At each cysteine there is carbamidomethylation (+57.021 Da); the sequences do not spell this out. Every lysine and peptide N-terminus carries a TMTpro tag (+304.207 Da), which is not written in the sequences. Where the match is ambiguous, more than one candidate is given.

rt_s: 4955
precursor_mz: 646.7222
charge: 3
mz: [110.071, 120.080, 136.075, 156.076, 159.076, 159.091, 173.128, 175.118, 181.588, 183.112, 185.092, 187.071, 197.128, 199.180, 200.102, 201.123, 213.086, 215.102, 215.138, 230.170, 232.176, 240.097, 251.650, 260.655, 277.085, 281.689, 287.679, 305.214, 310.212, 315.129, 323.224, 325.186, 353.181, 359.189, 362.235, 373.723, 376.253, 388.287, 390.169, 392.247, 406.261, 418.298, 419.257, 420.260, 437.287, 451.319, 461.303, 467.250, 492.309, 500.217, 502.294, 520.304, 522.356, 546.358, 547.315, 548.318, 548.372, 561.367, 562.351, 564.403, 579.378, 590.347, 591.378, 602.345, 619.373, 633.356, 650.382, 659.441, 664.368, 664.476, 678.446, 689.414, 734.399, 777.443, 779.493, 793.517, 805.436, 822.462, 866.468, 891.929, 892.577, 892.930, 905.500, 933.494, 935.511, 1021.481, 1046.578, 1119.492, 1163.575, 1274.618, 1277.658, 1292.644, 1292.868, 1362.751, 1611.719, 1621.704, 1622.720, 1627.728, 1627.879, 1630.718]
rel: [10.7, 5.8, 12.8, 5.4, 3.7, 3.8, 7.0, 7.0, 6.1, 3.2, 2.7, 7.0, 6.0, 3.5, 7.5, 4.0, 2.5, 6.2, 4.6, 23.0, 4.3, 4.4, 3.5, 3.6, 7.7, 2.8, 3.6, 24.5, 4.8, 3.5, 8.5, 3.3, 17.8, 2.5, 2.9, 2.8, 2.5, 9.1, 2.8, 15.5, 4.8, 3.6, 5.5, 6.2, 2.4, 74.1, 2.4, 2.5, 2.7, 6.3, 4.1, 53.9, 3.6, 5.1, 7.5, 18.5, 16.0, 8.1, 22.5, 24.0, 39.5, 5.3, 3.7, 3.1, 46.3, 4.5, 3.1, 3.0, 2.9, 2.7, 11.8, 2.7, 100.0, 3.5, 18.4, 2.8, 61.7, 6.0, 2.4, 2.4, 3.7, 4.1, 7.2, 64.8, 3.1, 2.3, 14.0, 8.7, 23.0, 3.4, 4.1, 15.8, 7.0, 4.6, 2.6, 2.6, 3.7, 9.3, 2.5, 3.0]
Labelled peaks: 734.399 b_4+; 451.319 y_1+; 933.494 b_6+; 805.436 b_5+; 520.304 b_2+; 619.373 b_3+; 579.378 y_2+; 305.214 cleaved tag; 562.351 y_2-NH3+; 779.493 y_4+; 392.247 b_1+; 1046.578 b_7+; 678.446 y_3+; 561.367 y_2-H2O+; 200.102 internal AQ; 905.500 a_6+; 173.128 internal TV-CO; 187.071 internal DA; 215.102 internal VD; 197.128 internal LT-H2O; 215.138 internal LT; 502.294 b_2-H2O+; 201.123 internal TV; 591.378 a_3+; 159.076 internal DA-CO; 892.577 y_5+; 315.129 internal DAQ; 777.443 a_5+; 183.112 internal TV-H2O; 602.345 b_3-NH3+; 492.309 a_2+
Leading candidate: SQVDAQLLTVQK
Confidence: 99%
Elemental formula: C73[13C]14H150N18[15N]4O26; Monoisotopic mass: 1937.1443 Da; Matched intensity: 60%; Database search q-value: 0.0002; Order not fixed by the main ion series: none

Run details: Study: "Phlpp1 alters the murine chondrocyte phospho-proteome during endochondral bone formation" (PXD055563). Source organism: Mus musculus. Proteins were subjected to digestion with trypsin. Acquisition instrument: Orbitrap Fusion Lumos.